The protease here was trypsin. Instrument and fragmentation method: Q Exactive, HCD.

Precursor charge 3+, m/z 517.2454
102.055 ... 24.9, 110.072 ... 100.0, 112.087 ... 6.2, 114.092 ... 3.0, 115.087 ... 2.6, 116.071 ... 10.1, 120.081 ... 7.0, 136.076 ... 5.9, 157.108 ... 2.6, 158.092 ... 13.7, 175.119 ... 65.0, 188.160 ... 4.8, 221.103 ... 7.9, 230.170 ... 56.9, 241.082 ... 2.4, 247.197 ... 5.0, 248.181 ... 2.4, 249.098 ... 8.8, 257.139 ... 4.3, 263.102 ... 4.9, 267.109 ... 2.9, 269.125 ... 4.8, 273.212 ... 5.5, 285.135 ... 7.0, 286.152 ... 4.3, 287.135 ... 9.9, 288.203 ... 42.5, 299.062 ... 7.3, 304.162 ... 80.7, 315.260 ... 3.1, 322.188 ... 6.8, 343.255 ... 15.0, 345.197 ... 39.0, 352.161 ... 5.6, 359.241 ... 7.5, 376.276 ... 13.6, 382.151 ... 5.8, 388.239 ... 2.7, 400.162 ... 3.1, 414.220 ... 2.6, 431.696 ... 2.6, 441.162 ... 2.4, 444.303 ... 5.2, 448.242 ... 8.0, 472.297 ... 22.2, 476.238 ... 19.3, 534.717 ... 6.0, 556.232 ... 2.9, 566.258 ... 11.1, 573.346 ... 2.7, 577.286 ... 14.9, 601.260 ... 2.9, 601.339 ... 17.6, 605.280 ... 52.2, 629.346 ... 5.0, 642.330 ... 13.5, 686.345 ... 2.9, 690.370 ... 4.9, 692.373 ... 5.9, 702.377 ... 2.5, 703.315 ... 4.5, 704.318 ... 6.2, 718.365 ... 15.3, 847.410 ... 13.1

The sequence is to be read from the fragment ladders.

The precursor appears at m/z 517.2454 with charge 3+; its neutral mass is 1548.714 Da.

y-ion series, C-terminus onward, starting at 19.018 (water plus a proton):
y1 175.119: +156.101 = R
y2 304.162: +129.043 = E
y4 566.258: +262.096 = a gap, perhaps D + F, or M + M
y5 703.315: +137.057 = H
Delta mass, final y ion to intact peptide (MH+): 846.41 = a stretch that the mass alone does not identify

b fragments, read from the N-terminus, starting with one proton (1.007):
b1 345.197: +344.190 = D with the terminal +229.16
b2 476.238: +131.041 = M
b3 605.280: +129.042 = E
b4 718.365: +113.085 = L/I
b5 847.410: +129.045 = E

Result: [+229.1629]-DMELEH{262.096}ER, incomplete where a mass is shown. L stands for leucine or isoleucine, which have the same mass.

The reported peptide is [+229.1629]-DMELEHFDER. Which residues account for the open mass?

262.096 = FD (calculated 262.095)
Calculated mass 1548.708 Da; observed 1548.714 Da.

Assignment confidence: near certain
Fragment matches: 102.055 -> Imm-E, 110.072 -> Imm-H, 112.087 -> Imm-R-NH3, 120.081 -> Imm-F, 157.108 -> y1-H2O, 158.092 -> y1-NH3, 175.119 -> y1, 230.170 -> cleaved tag, 249.098 -> int EH-H2O, 257.139 -> int HF-CO, 263.102 -> int FD, 267.109 -> int EH, 285.135 -> int HF, 286.152 -> y2-H2O, 287.135 -> y2-NH3, 304.162 -> y2, 345.197 -> b1, 352.161 -> y5^2+, 400.162 -> int HFD, 448.242 -> a2, 476.238 -> b2, 566.258 -> y4, 577.286 -> a3, 605.280 -> b3, 690.370 -> a4, 703.315 -> y5, 718.365 -> b4, 847.410 -> b5